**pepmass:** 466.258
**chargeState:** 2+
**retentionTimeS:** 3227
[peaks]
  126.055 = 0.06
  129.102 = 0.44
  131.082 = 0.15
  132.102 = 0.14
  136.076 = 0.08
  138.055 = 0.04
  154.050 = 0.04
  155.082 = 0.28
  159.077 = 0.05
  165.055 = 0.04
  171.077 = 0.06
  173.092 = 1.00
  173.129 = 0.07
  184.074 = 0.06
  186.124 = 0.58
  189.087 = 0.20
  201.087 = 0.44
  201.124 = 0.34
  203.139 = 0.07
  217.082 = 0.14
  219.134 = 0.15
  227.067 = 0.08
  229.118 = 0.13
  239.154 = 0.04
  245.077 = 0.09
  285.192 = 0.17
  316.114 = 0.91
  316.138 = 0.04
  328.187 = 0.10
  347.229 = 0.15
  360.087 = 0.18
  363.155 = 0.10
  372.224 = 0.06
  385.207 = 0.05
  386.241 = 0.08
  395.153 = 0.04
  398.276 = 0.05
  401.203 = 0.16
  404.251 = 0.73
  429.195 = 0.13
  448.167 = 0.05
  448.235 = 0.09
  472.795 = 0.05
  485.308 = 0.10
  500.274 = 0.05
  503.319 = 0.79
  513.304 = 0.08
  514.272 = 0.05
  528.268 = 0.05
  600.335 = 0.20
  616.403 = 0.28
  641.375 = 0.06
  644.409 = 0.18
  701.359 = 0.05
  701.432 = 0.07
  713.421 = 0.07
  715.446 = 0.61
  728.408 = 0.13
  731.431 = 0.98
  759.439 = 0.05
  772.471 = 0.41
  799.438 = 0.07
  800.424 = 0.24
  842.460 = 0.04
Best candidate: AEDLVGKSL
Match probability: 0.99
PTMs: none
Molecular formula: C40H70N10O15
Monoisotopic mass: 930.5022 Da
Intensity explained: 64%
Bonds covered: 7 of 8
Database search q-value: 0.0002
Protein: Complement C3 (C3, P01024)
Protein positions: 316-324
Protein's organism: Homo sapiens
Observed mass: 930.501 Da
Order taken from the database: A1-E2
Identified fragments:
y1 132.102
a2 173.092
internal GK 186.124
b2 201.087
y2-H2O 201.124
internal ED-CO 217.082
y2 219.134
internal ED-H2O 227.067
internal DL 229.118
internal ED 245.077
internal VGK 285.192
b3 316.114
internal DLV 328.187
y3 347.229
internal VGKS 372.224
internal DLVG 385.207
y4-H2O 386.241
internal LVGK 398.276
a4 401.203
y4 404.251
b4 429.195
y5-H2O 485.308
a5 500.274
y5 503.319
b5 528.268
y6 616.403
y7-H2O 713.421
y7 731.431
y8-H2O 842.460

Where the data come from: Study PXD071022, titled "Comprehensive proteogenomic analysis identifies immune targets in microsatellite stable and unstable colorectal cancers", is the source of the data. Sample source (organism): Homo sapiens. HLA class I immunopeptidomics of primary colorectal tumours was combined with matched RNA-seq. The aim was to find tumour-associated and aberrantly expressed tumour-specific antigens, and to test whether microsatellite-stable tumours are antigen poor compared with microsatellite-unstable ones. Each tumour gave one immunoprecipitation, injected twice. Experimental condition: material: primary tumor tissue (colon); clinical group: colorectal signet ring cell carcinoma; extract: HLA class I peptides (W6/32 immunoprecipitation). The peptides went into the measurement without being digested by a protease. Data acquired on Orbitrap Ascend.